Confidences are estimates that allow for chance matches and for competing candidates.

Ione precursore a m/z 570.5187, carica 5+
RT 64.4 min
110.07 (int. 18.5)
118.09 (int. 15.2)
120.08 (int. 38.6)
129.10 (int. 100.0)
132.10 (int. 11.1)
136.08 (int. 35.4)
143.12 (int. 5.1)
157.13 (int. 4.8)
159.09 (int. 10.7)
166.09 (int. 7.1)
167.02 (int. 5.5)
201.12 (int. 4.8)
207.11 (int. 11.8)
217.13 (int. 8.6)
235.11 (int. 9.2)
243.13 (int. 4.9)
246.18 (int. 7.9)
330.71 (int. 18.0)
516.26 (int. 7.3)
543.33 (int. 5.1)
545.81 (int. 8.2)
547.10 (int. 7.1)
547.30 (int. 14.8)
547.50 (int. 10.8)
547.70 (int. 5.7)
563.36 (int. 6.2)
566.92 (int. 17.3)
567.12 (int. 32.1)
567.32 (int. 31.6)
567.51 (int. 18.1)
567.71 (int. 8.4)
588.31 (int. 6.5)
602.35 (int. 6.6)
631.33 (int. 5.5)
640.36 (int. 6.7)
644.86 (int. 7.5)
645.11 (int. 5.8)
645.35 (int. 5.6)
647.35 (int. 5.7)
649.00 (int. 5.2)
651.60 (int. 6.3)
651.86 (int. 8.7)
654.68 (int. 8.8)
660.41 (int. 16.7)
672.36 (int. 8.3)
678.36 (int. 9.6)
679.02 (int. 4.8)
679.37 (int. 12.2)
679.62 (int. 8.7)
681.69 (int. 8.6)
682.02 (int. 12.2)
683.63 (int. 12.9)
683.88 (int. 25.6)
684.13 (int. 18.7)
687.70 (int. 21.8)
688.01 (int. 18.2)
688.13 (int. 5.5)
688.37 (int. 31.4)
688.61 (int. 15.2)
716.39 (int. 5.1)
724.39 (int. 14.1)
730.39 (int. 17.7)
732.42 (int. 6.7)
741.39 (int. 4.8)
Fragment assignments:
- 118.09: y1
- 246.18: y2
- 563.36: y5
- 660.41: y6
- 330.71: y6^2
- 201.12: b3^2
- 516.26: b4
- 672.36: b5
- 654.68: b16^3
- 687.70: b17^3
- 730.39: b18^3
- 566.92: precursor-H2O^5
- 567.12: precursor-NH3^5
- 543.33: PFGLK internal
- 120.08: imm F
- 567.32: precursor-NH3^5 iso1
- 567.51: precursor-NH3^5 iso2
- 567.71: precursor-NH3^5 iso3
Possible identities:
  MRLDRFRDSILRSDEAVKPFGLKV 0.90
Molecular formula: C126H210N38O35S
Monoisotopic mass: 2847.5542 Da
Mass error: +1.0 ppm
Intensity explained: 34%
Bonds covered: 9 of 23
Source protein: Fatty acid synthase (FASN, P49327)
Taxon: Homo sapiens
Measured neutral mass: 2847.557 Da
Order not fixed by the main ion series: M1-L3, F6-A16, F20-L22

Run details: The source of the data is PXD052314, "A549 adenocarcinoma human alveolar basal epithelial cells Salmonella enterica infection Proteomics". Organisms in this study: Escherichia coli and Homo sapiens. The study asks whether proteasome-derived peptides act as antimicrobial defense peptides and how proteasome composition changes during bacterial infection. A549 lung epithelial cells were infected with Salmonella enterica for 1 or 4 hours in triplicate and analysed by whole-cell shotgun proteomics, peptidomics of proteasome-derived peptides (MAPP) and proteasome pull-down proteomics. Sample details: strain: A549; material: cells. The experiment did not involve protease digestion of the sample. Precursors were fragmented using HCD; instrument: Orbitrap Exploris 480.